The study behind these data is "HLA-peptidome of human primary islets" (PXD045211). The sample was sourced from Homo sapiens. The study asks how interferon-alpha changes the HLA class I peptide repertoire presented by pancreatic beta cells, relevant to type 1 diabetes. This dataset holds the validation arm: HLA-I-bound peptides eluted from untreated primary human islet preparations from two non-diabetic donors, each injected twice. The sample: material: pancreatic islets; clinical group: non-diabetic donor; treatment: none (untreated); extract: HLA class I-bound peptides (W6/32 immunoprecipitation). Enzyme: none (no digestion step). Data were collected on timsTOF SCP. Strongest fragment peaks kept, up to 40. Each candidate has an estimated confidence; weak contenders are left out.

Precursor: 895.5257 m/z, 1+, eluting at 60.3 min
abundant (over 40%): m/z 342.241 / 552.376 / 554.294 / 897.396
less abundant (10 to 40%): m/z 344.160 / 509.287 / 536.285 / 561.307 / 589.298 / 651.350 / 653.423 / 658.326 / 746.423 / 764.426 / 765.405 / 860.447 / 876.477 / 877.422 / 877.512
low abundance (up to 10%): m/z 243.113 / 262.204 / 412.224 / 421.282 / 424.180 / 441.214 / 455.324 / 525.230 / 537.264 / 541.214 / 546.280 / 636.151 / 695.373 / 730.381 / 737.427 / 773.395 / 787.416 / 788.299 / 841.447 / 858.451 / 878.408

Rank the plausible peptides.
NQTPLPLI 95%

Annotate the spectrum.
y3: 342.241
y4: 455.324
y5: 552.376
y6: 653.423
b2: 243.113
b3: 344.160
b4: 441.214
b5: 554.294
b6: 651.350
b7: 764.426
b4-NH3: 424.180
b5-H2O: 536.285
b5-NH3: 537.264
b7-H2O: 746.423
prec-H2O: 877.512
internal PLPL: 421.282

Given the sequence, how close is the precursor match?
A theoretical m/z of 895.5247 puts the error at +1.1 ppm.

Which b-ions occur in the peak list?
b2, b3, b4, b5, b6 and b7.

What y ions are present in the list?
y3, y4, y5 and y6.

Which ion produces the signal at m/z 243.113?
The peak at m/z 243.113 is b2: the first 2 residues (NQ), charge 1+.